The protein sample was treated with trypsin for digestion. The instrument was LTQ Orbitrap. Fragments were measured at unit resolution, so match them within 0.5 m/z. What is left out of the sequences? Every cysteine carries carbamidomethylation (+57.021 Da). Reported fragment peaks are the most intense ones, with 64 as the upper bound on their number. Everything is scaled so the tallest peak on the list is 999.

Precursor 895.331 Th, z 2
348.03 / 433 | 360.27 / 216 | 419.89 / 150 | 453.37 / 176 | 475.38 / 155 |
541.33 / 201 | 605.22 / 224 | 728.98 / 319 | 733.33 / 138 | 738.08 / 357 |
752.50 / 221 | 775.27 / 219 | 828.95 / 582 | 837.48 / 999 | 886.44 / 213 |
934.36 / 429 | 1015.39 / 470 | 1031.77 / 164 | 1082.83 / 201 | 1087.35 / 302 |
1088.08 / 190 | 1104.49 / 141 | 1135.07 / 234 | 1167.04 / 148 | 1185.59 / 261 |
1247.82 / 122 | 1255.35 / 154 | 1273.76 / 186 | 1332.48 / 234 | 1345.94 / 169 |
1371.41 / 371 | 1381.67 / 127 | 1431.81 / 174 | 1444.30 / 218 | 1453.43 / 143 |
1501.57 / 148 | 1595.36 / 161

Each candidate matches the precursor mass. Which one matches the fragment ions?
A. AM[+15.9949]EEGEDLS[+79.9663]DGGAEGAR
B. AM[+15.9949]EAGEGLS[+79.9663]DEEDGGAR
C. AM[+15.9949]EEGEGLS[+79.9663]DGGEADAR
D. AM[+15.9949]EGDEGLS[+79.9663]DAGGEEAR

Answer: B

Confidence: 99%
Matched peaks: 348.03 [b3], 360.27 [y4], 475.38 [y5], 605.22 [b6], 733.33 [y7], 775.27 [b8], 886.44 [prec-H2O^2], 1015.39 [y9], 1087.35 [y11-H3PO4], 1185.59 [y11], 1332.48 [b13-H3PO4], 1371.41 [y13]